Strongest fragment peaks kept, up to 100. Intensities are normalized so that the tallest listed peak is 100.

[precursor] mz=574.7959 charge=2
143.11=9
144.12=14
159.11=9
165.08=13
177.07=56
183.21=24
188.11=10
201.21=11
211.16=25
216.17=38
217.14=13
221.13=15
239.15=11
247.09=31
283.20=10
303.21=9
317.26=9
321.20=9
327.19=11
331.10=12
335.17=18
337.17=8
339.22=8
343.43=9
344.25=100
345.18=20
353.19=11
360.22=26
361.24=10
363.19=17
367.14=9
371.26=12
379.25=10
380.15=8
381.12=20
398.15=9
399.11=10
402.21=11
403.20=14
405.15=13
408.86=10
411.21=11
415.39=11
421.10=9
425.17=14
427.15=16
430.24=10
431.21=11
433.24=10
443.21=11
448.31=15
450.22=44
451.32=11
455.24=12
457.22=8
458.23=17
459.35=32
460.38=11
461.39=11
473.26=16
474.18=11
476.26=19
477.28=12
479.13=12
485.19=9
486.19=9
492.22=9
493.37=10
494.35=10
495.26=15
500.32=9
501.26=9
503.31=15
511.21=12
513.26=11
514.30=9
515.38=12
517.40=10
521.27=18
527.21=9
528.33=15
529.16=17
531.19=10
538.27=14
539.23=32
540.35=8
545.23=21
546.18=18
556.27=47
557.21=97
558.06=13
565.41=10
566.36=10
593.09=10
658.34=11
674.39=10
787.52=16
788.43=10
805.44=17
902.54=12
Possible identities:
* GTGFLSIEPLD | very high, 99%
Elemental formula: C52H81N11O18
Calculated mass: 1147.5761 Da
Mass error: +1.0 ppm
Share of listed intensity explained: 20%
Specificity: one end was not made by the enzyme
Peak labels: 159.11 b2+, 188.11 a3+, 216.17 b3+, 247.09 y2+, 335.17 a4+, 344.25 y3+, 363.19 b4+, 455.24 y4-H2O+, 458.23 b5-H2O+, 473.26 y4+, 476.26 b5+, 658.34 b7-H2O+, 805.44 b8+, 902.54 b9+

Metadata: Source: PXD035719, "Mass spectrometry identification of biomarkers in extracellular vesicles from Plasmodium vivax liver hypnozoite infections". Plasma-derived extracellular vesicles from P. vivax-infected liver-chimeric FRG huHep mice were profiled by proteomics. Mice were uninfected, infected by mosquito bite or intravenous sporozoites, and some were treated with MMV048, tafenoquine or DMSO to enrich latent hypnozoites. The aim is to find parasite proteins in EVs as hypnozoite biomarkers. Recorded for this sample: material: plasma extracellular vesicles. Proteolysis was carried out with trypsin. Measured on Orbitrap Fusion Lumos (HCD). Fragment m/z values are accurate only to about 0.5.